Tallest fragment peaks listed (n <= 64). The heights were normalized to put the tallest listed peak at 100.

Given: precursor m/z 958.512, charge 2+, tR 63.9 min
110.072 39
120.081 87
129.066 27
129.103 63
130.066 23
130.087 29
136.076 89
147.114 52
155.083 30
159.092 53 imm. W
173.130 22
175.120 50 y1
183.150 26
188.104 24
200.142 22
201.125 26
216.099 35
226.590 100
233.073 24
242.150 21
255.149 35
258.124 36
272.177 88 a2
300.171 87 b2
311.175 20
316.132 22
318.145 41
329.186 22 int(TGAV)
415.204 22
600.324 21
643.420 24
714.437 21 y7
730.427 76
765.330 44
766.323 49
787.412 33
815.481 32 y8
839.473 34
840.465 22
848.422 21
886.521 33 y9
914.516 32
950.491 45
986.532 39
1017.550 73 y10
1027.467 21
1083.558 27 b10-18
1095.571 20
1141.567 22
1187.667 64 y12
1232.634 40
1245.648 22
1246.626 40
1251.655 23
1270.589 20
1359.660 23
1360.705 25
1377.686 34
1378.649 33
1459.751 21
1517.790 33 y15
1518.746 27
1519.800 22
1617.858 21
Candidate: WLVSDQGIMATGAVNVVR, highly likely
Calculated monoisotopic mass: 1914.9986 Da | Share of listed intensity explained: 25% | Bond coverage: 8 of 17 | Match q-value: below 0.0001 | Residues whose order the peaks leave open: W1-L2, S4-Q6, G7-I8, G12-V17

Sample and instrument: The sample was obtained from Arabidopsis thaliana. Experimental condition: strain: Col-0; genotype: wild type; treatment: 15N metabolic labelling. Protease used: trypsin. The fragmentation method was HCD, and the measurements were made on Orbitrap Exploris 240.